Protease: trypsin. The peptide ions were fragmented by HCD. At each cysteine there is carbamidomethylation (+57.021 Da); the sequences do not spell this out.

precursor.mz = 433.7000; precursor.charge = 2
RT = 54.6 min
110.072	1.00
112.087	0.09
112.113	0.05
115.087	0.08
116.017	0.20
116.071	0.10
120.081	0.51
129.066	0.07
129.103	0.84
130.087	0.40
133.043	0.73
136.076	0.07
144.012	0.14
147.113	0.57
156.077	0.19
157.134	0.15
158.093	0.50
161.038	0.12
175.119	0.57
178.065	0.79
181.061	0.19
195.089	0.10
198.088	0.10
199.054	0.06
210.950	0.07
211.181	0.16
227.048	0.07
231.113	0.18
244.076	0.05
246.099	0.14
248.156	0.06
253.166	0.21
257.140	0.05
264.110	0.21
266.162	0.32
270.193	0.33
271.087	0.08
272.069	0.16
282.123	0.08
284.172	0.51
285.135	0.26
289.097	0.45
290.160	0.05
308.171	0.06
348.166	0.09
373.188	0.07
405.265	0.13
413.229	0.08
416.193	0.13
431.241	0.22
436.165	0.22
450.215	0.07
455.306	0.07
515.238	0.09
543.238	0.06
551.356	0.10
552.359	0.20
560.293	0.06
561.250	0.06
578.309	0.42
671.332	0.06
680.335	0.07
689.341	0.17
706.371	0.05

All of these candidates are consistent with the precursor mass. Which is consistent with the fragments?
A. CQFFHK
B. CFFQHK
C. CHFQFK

A, that is, CQFFHK. Matches (b and y ions) = 7 for A, 3 for B and 2 for C.

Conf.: 90%
Fragment annotation:
110.07 → H immonium
120.08 → F immonium
129.10 → y1-H2O
130.09 → y1-NH3
133.04 → a1
147.11 → y1
257.14 → int FH-CO
266.16 → y2-H2O
271.09 → b2-H2O
272.07 → b2-NH3
284.17 → y2
285.14 → int FH
289.10 → b2
413.23 → y3-H2O
431.24 → y3
436.17 → b3
578.31 → y4
689.34 → y5-NH3
706.37 → y5